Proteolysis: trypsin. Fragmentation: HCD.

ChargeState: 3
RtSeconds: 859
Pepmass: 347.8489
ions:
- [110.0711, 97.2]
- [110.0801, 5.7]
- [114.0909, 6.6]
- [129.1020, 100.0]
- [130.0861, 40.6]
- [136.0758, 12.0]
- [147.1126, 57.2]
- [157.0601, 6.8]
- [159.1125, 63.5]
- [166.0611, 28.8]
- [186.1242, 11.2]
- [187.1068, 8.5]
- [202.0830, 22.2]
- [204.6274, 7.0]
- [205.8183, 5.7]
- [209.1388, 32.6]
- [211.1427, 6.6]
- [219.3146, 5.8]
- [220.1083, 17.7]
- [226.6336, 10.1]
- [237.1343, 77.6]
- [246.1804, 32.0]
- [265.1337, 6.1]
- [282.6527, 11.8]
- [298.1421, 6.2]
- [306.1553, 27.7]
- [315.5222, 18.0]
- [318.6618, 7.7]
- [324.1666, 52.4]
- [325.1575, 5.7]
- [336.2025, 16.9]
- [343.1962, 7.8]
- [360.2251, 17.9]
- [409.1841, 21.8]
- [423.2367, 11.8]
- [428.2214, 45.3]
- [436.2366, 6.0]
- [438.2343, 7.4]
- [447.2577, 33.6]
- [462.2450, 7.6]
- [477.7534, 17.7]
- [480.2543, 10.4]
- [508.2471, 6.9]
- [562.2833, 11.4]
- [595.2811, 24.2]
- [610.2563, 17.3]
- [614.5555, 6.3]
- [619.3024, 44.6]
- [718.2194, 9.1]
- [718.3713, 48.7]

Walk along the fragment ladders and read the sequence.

The precursor is at m/z 347.8489, its charge is 3+, and its neutral mass is 1040.525 Da.

y series, reading in from the C-terminus, initial value water plus a proton (19.018):
y1 147.1126: +128.0948 = K
y2 246.1804: +99.0678 = V
y3 360.2251: +114.0447 = N
y4 447.2577: +87.0326 = S
y5 562.2833: +115.0256 = D
y6 619.3024: +57.0191 = G
y7 718.3713: +99.0689 = V
Remainder from the last y ion to MH+: 323.16 = a stretch that the mass alone does not identify

b ions, from the N-terminus, starting at a proton (1.007):
b2 187.1068: +186.0995 = a gap that may be S + V (this step gives no order)
b3 324.1666: +137.0598 = H
b4 423.2367: +99.0701 = V
b5 480.2543: +57.0176 = G
b6 595.2811: +115.0268 = D

That gives [186.0995 Da]HVGDSNVK; these steps do not settle the rest.

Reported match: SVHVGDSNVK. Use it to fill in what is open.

SV accounts for the 186.0995 gap (calc. 186.100).
The peptide's calculated mass is 1040.525 Da.

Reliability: 0.99
Peak assignments: [(129.10, "y1-H2O"), (110.07, "imm. H"), (237.13, "int VH"), (159.11, "a2"), (147.11, "y1"), (324.17, "b3"), (718.37, "y7"), (428.22, "y8++"), (619.30, "y6"), (130.09, "y1-NH3"), (447.26, "y4"), (209.14, "int VH-CO"), (246.18, "y2"), (306.16, "b3-H2O"), (595.28, "b6"), (202.08, "int SN"), (409.18, "int HVGD"), (360.23, "y3"), (477.75, "y9++"), (336.20, "int VHV"), (423.24, "b4"), (562.28, "y5"), (480.25, "b5"), (187.11, "b2"), (343.20, "y3-NH3"), (462.25, "b5-H2O"), (298.14, "b6++")]